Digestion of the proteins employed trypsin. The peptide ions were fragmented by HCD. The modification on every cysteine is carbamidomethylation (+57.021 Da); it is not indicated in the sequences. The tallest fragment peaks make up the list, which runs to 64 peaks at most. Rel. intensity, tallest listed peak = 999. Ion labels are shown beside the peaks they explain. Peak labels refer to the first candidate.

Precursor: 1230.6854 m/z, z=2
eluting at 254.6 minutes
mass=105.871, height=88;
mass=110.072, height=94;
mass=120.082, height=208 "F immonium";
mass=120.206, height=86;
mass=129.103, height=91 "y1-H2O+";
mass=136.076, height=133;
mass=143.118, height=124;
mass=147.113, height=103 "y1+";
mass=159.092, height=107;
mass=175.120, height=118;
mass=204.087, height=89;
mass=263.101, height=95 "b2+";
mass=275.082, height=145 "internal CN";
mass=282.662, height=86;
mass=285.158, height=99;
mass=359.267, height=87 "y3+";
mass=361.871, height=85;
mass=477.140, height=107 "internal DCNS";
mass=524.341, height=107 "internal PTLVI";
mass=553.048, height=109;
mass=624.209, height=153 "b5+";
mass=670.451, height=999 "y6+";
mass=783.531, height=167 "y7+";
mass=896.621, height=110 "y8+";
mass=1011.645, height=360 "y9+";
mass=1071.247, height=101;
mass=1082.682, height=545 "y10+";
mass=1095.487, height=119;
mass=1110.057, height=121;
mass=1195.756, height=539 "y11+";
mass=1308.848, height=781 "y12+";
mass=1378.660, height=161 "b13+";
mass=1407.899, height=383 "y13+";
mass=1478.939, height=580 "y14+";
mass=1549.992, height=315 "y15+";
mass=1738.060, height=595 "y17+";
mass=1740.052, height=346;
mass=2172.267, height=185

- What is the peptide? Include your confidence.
    FDCNSVSTAAVLLADILPTLVIK, probability 99%

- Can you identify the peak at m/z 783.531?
  The peak at m/z 783.531 is the ion y7+, which here means the last 7 residues (LPTLVIK), charge 1+.

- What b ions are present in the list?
  b2, b5 and b13.

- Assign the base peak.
  m/z 670.451 is identified as y6+, representing the last 6 residues (PTLVIK), charge 1+.

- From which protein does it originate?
  Battenin (CLN3, Q13286), residues 90 to 112.